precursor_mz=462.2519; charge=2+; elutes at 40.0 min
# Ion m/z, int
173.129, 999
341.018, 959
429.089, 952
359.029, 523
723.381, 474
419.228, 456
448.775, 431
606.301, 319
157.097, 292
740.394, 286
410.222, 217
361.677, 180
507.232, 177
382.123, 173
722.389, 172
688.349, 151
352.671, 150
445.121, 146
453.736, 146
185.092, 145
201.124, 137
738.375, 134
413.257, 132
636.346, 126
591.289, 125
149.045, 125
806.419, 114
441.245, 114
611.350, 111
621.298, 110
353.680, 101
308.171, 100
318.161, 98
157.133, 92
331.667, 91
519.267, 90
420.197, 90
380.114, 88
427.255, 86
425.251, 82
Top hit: SLSPNHAVV
Confidence: near certain, 99%
Modified residues: none; Elemental formula: C40H66N12O13; Calculated mass: 922.4872 Da; Mass error: +2.2 ppm; Intensity explained: 28%; Backbone bonds with an ion: 4 of 8; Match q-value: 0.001; From protein: UDP-N-acetylglucosamine--peptide N-acetylglucosaminyltransferase 110 kDa subunit (OGT, O15294); Residues: 253-261; Stretches of unproven order: S1-L2, P4-N5, H6-V8
Matched peaks: 173.129 [a2], 201.124 [b2], 308.171 [HAV internal], 353.680 [y7-17^2], 410.222 [y8-17^2], 420.197 [PNHA internal], 425.251 [y4], 453.736 [precursor-17^2], 519.267 [PNHAV internal], 636.346 [y6], 723.381 [y7], 806.419 [b8]
Probable second peptide in the scan: SPEAVHTAL (2+, m/z 462.74): 185.092 [b2], 441.245 [y4], 611.350 [y6], 621.298 [b6], 740.394 [y7]

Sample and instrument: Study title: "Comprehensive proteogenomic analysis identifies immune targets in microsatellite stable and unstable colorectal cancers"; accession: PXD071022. Sample from Homo sapiens. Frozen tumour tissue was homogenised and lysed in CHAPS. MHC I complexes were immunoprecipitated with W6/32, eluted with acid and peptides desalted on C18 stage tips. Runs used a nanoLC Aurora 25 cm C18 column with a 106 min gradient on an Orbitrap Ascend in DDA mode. Sample conditions: material: primary tumor tissue (colon); clinical group: colorectal adenocarcinoma; extract: HLA class I peptides (W6/32 immunoprecipitation). These are peptides measured without any protease digest. The data come from Orbitrap Ascend.